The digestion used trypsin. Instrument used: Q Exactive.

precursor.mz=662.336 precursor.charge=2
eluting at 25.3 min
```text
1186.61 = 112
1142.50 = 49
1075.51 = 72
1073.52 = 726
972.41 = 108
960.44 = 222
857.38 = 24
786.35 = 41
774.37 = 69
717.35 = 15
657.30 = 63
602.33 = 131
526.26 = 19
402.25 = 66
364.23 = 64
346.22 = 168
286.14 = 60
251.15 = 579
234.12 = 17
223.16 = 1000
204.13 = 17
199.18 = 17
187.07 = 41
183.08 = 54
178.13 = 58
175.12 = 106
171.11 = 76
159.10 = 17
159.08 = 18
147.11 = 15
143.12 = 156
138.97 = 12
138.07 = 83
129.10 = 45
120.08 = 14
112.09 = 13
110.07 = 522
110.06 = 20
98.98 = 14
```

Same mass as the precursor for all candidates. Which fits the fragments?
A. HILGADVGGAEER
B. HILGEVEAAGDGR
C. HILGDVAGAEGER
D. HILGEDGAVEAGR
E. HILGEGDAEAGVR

E, peptide HILGEGDAEAGVR.

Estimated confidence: firm, 99%
Annotated peaks:
| m/z | ion |
|---|---|
| 110.07 | H immonium |
| 112.09 | R-NH3 immonium |
| 143.12 | internal-LG-CO |
| 159.08 | internal-GE-CO |
| 171.11 | internal-LG |
| 175.12 | y_1 |
| 187.07 | internal-GE |
| 223.16 | a_2 |
| 251.15 | b_2 |
| 346.22 | b_3-H2O |
| 364.23 | b_3 |
| 402.25 | y_4 |
| 602.33 | y_6 |
| 717.35 | y_7 |
| 774.37 | y_8 |
| 960.44 | y_10 |
| 1073.52 | y_11 |
| 1186.61 | y_12 |